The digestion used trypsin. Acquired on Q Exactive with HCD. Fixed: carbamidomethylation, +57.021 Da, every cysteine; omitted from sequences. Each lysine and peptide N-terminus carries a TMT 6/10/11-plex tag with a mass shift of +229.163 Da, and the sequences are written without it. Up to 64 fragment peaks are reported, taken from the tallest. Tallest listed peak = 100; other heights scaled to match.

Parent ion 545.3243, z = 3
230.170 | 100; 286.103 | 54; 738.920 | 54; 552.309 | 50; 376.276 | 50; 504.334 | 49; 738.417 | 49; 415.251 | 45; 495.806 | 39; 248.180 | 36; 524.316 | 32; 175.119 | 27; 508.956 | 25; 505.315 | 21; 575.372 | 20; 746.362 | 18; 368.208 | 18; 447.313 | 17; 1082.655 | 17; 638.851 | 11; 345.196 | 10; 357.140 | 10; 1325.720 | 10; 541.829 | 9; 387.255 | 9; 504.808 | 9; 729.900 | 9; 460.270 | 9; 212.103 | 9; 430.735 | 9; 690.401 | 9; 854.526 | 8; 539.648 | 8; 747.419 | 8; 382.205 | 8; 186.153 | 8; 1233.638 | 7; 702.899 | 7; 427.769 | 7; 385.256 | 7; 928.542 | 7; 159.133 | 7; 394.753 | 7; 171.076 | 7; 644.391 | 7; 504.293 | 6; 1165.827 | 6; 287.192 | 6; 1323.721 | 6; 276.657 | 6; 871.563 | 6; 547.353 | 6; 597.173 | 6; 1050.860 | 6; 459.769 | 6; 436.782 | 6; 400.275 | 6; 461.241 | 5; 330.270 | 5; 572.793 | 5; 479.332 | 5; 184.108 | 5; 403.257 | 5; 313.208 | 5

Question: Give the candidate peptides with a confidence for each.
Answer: GQHPNPLREK [high, 99%]

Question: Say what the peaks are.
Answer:
376.276 → y_1
505.315 → y_2
871.563 → y_5
1082.655 → y_7
541.829 → y_7²⁺
287.192 → b_1
415.251 → b_2
552.309 → b_3
276.657 → b_3²⁺
382.205 → b_5²⁺
430.735 → b_6²⁺
644.391 → y_3-NH3
854.526 → y_5-NH3
427.769 → y_5-NH3²⁺
387.255 → a_2
524.316 → a_3
539.648 → precursor-NH3³⁺
230.170 → whole tag